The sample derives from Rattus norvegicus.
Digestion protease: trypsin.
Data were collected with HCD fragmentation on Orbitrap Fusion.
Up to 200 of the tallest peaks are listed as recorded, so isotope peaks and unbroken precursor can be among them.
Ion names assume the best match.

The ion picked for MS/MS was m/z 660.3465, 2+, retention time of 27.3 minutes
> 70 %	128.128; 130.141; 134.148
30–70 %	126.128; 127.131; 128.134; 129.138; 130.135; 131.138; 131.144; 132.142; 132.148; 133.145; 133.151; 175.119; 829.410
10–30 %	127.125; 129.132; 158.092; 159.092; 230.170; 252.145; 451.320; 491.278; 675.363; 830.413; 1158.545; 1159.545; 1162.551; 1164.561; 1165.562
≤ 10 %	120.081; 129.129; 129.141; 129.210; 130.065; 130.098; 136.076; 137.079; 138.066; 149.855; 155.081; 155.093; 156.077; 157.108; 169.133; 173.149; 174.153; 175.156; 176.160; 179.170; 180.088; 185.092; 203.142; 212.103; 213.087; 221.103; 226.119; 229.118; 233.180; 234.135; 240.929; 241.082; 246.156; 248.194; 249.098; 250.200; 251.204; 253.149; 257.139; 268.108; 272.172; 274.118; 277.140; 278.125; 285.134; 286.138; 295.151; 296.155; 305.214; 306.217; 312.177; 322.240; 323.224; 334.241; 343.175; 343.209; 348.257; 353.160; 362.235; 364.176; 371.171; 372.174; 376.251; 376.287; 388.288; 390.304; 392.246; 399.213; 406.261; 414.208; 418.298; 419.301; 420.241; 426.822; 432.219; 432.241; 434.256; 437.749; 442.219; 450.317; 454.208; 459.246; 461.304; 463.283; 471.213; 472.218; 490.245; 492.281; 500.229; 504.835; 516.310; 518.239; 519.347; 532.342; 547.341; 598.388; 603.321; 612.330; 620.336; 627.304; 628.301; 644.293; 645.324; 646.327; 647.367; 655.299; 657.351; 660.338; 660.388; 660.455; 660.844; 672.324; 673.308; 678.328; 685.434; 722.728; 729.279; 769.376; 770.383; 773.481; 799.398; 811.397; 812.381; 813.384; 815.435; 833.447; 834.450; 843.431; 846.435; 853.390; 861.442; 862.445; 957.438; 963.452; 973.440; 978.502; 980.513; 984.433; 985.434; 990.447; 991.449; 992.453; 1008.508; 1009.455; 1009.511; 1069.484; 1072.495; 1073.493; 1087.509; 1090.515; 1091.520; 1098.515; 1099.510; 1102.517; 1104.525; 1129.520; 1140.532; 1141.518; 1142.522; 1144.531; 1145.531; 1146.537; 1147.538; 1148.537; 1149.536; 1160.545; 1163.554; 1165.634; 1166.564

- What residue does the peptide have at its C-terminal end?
  Arginine [R].

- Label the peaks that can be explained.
  m/z 175.119: y(1)
m/z 312.177: y(2)
m/z 459.246: y(3)
m/z 645.324: y(4)
m/z 829.410: y(6)
m/z 362.235: b(1)
m/z 491.278: b(2)
m/z 675.363: b(4)
m/z 861.442: b(5)
m/z 1008.508: b(6)
m/z 157.108: y(1)-H2O
m/z 158.092: y(1)-NH3
m/z 295.151: y(2)-NH3
m/z 442.219: y(3)-NH3
m/z 811.397: y(6)-H2O
m/z 812.381: y(6)-NH3
m/z 471.213: y(7)-NH3(2+)
m/z 657.351: b(4)-H2O
m/z 843.431: b(5)-H2O
m/z 334.241: a(1)
m/z 463.283: a(2)
m/z 647.367: a(4)
m/z 833.447: a(5)
m/z 980.513: a(6)
m/z 353.160: internal PSW-H2O
m/z 371.171: internal PSW
m/z 518.239: internal PSWF
m/z 655.299: internal PSWFH
m/z 120.081: imm(F)
m/z 159.092: imm(W)
m/z 305.214: cleaved tag
m/z 126.128: tag reporter
m/z 127.125: tag reporter
m/z 127.131: tag reporter
m/z 128.128: tag reporter
m/z 128.134: tag reporter
m/z 129.129: tag reporter
m/z 129.132: tag reporter
m/z 129.138: tag reporter
m/z 129.141: tag reporter
m/z 130.135: tag reporter
m/z 130.141: tag reporter
m/z 131.138: tag reporter
m/z 131.144: tag reporter
m/z 132.142: tag reporter
m/z 132.148: tag reporter
m/z 133.145: tag reporter
m/z 133.151: tag reporter
m/z 134.148: tag reporter
m/z 296.155: y(2)-NH3 13C
m/z 306.217: cleaved tag 13C
m/z 372.174: internal PSW 13C
m/z 492.281: b(2) 13C
m/z 646.327: y(4) 13C
m/z 813.384: y(6)-NH3 13C
m/z 830.413: y(6) 13C
m/z 834.450: a(5) 13C
m/z 862.445: b(5) 13C
m/z 1009.511: b(6) 13C

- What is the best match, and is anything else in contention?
  (+304.21)-GEPSWFHR [very high, 99%]

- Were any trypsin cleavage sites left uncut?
  None were missed.

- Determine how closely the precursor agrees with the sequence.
  m/z calculated: 660.3444. Resulting error: +3.1 ppm.

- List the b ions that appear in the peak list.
  b1, b2, b4, b5 and b6.